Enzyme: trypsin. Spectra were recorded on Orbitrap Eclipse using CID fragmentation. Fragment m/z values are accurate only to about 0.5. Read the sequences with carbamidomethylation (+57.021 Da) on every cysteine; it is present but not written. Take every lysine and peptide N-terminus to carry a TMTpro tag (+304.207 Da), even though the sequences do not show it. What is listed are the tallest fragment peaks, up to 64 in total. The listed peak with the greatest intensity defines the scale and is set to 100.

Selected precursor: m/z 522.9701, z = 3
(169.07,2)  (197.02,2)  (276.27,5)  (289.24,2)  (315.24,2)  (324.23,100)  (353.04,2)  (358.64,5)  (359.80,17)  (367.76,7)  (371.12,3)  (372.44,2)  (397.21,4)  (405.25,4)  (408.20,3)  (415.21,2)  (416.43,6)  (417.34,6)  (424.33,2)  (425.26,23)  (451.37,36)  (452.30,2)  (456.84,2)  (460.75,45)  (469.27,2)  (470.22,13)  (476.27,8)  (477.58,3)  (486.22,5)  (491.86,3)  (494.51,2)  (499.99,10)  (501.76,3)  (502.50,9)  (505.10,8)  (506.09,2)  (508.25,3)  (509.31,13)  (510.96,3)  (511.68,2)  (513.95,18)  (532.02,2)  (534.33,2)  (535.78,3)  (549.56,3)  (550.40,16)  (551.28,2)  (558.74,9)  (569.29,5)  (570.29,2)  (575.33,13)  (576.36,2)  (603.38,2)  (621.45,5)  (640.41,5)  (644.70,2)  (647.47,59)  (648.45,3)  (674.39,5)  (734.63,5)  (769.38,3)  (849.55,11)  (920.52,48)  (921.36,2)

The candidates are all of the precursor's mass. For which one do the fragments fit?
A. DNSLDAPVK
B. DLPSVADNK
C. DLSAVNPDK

It is A, DNSLDAPVK. The matched b and y ions number 11 for A, 3 for B and 1 for C.

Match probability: 0.99
Peak labels: 451.37 is y(1) +K, 550.40 is y(2) +V, 647.47 is y(3) +P, 324.23 is y(3)++, 359.80 is y(4)++ +A, 534.33 is b(2) +DN, 621.45 is b(3) +S, 367.76 is b(4)++ +L, 849.55 is b(5) +D, 425.26 is b(5)++, 920.52 is b(6) +A, 460.75 is b(6)++, 509.31 is b(7)++ +P, 558.74 is b(8)++ +V, 452.30 is y(1) isotope, 551.28 is y(2) isotope, 648.45 is y(3) isotope, 921.36 is b(6) isotope